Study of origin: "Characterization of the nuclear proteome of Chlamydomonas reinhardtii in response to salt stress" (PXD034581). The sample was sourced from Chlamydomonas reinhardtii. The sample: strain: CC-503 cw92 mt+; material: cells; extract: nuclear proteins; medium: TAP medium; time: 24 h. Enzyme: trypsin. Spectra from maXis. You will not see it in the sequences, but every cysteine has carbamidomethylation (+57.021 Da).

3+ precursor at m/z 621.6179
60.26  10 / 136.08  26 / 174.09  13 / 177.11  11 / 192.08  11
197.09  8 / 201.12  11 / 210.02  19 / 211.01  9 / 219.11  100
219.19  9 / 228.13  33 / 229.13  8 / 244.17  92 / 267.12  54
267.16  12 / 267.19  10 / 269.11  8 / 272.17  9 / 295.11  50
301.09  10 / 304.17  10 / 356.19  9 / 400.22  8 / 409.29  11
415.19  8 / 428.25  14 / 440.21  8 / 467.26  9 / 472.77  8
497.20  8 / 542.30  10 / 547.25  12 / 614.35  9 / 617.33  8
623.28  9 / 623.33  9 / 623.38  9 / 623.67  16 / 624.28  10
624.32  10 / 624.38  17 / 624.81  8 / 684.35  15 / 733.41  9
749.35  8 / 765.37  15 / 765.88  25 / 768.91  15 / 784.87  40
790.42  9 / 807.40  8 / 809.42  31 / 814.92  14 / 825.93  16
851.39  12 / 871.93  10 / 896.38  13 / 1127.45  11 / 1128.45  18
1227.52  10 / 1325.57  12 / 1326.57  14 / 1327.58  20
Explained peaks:
| m/z | ion |
|---|---|
| 244.17 | y2 |
| 614.35 | y6 |
| 467.26 | y8^2+ |
| 749.35 | y12^2+ |
| 784.87 | y13^2+ |
| 295.11 | b2 |
| 267.12 | a2 |
Sequence: YMACCLMYRGDVVPK
Estimated probability: 90%
Modifications: only the fixed ones; Calculated monoisotopic mass: 1861.8347 Da; Intensity explained: 25%; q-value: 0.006; Order not shown by the fragments: Y1-M2, C4-M7, Y8-R9, G10-V13, P14-K15